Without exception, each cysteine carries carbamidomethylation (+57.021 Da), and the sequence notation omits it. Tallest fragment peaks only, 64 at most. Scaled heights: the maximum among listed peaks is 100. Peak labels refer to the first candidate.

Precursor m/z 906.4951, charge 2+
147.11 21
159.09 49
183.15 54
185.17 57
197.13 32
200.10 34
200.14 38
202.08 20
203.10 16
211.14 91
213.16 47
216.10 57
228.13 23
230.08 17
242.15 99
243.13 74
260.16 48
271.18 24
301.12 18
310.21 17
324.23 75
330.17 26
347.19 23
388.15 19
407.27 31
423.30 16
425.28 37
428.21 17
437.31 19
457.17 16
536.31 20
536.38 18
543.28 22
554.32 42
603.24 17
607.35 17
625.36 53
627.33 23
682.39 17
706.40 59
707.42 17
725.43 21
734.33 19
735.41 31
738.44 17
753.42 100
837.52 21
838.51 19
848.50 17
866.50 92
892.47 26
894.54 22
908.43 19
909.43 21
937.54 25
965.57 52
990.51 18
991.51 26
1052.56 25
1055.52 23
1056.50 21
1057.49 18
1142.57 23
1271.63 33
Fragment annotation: y2 +QL 260.16, y3 +S 347.19, y7 734.33, b2 +LV 213.16, b3 +P 310.21, b4 +L 423.30, b5 +L 536.38, b8 +TEA 837.52, b9 +G 894.54, b10 +A 965.57, y2-H2O 242.15, y2-NH3 243.13, y3-NH3 330.17, a2 185.17, int. AGA 200.10, int. ADN 301.12, int. PLL 324.23, int. ADNS 388.15, int. PLLT 425.28, int. PLLTE 554.32, int. PLLTEA 625.36
First choice: LVPLLTEAGAIADNSSQL
Probability correct: 0.99
Chemical formula: C79H134N20O28; Calculated mass: 1810.9676 Da; Mass error: +4.4 ppm; Matched intensity: 39%; Bond coverage: 10 of 17; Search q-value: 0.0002; Stretches of unproven order: L1-V2, T6-A8, A12-S15, Q17-L18

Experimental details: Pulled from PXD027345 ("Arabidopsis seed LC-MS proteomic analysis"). Organism: Arabidopsis thaliana. The study follows total protein levels in Arabidopsis seeds at five physiological stages of germination: dry seed and 6, 26, 48 and 72 hours after imbibition, each in three biological replicates. The proteome was compared with total and polysome-associated mRNA from the same extracts to test whether changes in polysome association precede changes in protein abundance. Enzyme used for proteolysis: trypsin. Recorded with HCD fragmentation (instrument: Q Exactive HF).